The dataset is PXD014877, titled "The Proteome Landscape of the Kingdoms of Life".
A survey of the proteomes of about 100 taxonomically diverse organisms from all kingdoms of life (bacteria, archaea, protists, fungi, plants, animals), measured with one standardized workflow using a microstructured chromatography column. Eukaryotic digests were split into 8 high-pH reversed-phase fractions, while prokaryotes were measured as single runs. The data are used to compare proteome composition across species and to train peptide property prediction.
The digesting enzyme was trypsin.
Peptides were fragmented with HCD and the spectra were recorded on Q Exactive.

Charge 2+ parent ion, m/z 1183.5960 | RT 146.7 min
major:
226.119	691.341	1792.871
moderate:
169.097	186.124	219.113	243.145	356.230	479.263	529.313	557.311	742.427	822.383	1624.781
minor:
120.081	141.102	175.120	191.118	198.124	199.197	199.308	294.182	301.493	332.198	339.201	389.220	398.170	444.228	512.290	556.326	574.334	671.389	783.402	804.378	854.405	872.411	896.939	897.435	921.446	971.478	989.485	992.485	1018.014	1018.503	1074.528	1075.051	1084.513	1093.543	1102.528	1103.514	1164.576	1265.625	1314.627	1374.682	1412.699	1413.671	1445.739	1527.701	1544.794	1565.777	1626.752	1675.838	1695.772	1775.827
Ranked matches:
* AFIGK[+57.0215]PAPDFTATAVMPDGQFK (0.90)
Share of listed intensity explained: 66% | Source protein: Peroxiredoxin-1 (PRDX1, P0CB50) | Taxon: Gallus gallus | Precursor neutral mass: 2365.177 Da
Peak identities:
ion	m/z
y17	1792.871
y6	691.341
b2	219.113
y15	1624.781
y7	822.383
y4	479.263
internal IGK[+57.0215]	356.230
internal GK[+57.0215]	243.145
internal PA	169.097
b7	742.427
b5-17	557.311
b5	574.334
y8	921.446
y2	294.182
b15	1544.794
y9	992.485
y18^2+	989.485
b16	1675.838
y11	1164.576
internal PDGQ	398.170
a2	191.118
y19^2+	1018.014
y13	1412.699
y10	1093.543
internal PA-28	141.102
b3	332.198
b14	1445.739
b4	389.220
b5-18	556.326
y12	1265.625
y17^2+	896.939
y17-17	1775.827
y20^2+	1074.528
y16	1695.772
b6	671.389
b13	1374.682
immonium F	120.081
y7-18	804.378
y14	1527.701